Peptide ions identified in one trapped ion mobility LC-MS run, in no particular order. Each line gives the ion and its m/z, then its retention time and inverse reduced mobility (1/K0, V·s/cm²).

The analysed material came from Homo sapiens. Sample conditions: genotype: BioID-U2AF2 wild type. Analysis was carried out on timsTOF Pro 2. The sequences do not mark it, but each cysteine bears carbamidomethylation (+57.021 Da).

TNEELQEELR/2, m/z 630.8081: 44.2 min, 1/K0 0.964
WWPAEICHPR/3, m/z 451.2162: 59.2 min, 1/K0 0.784
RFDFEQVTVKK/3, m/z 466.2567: 45.7 min, 1/K0 0.782
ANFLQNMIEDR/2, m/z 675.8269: 75.6 min, 1/K0 0.998
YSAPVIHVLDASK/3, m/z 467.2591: 59.3 min, 1/K0 0.832
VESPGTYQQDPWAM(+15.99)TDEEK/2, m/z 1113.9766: 56.6 min, 1/K0 1.264
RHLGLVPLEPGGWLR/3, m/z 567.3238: 73.0 min, 1/K0 0.831
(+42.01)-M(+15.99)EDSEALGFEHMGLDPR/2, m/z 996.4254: 76.8 min, 1/K0 1.213
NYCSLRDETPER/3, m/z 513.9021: 33.0 min, 1/K0 0.826
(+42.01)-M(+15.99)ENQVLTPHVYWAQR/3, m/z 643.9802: 71.3 min, 1/K0 0.928
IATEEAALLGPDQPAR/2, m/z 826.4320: 60.0 min, 1/K0 1.159
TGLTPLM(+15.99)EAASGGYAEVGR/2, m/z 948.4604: 68.9 min, 1/K0 1.153
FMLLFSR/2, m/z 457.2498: 78.4 min, 1/K0 0.844
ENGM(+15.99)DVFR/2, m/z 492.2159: 41.1 min, 1/K0 0.854
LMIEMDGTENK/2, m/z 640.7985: 55.3 min, 1/K0 0.972
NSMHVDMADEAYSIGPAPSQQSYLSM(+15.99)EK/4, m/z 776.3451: 69.2 min, 1/K0 1.028
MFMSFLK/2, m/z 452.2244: 74.2 min, 1/K0 0.824
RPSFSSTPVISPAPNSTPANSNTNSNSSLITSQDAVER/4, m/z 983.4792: 65.6 min, 1/K0 1.085
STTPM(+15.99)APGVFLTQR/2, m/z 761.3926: 61.0 min, 1/K0 1.045